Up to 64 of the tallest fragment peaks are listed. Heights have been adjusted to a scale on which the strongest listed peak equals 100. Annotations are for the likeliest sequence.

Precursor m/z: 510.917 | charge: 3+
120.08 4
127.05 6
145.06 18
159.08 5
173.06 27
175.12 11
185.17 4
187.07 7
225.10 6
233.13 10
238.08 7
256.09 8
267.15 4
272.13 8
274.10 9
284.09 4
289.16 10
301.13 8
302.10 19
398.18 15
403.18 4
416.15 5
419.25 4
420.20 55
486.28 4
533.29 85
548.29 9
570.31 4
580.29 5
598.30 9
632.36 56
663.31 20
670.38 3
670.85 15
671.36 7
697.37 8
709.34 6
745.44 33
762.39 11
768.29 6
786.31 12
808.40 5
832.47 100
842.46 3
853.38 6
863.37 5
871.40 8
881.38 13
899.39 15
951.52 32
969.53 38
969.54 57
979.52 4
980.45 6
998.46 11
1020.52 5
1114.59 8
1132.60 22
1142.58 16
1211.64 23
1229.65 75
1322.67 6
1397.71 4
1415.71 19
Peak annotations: 145.06 (a2), 159.08 (GE-CO internal), 173.06 (b2), 175.12 (y1), 187.07 (GE internal), 225.10 (HS internal), 267.15 (y4++), 272.13 (y2-NH3), 274.10 (a3), 284.09 (b3-H2O), 289.16 (y2), 301.13 (YH internal), 302.10 (b3), 398.18 (PYH internal), 403.18 (y3-NH3), 420.20 (y3), 533.29 (y4), 598.30 (PYHSL internal), 632.36 (y5), 670.85 (y11-H2O++), 697.37 (PYHSLV internal), 745.44 (y6), 768.29 (b7-H2O), 786.31 (b7), 832.47 (y7), 871.40 (a8), 881.38 (b8-H2O), 899.39 (b8), 951.52 (y8-H2O), 969.53 (y8), 980.45 (b9-H2O), 998.46 (b9), 1114.59 (y9-H2O), 1132.60 (y9), 1211.64 (y10-H2O), 1229.65 (y10), 1397.71 (y12-H2O), 1415.71 (y12)
Possible identities:
1. N[Deamidated]GEPYHSLVIMNR (prob. 0.98)
Mods: deamidation on N1 | Elemental formula: C66H103N19O21S | Calculated mass: 1529.7297 Da | Intensity explained: 78% | Measured neutral mass: 1529.729 Da | Order not shown by the fragments: none

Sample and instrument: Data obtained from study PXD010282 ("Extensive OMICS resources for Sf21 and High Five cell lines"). The study covers Spodoptera frugiperda and Trichoplusia ni. Sample details: strain: High Five; material: cells; extract: tryptic peptides, high pH reversed-phase prefractionated; method: MaxQuant Andromeda peak list, HCD FTMS. Enzyme used for proteolysis: trypsin. The peak lists were processed by MaxQuant, which moves fragments of known charge to their 1+ m/z.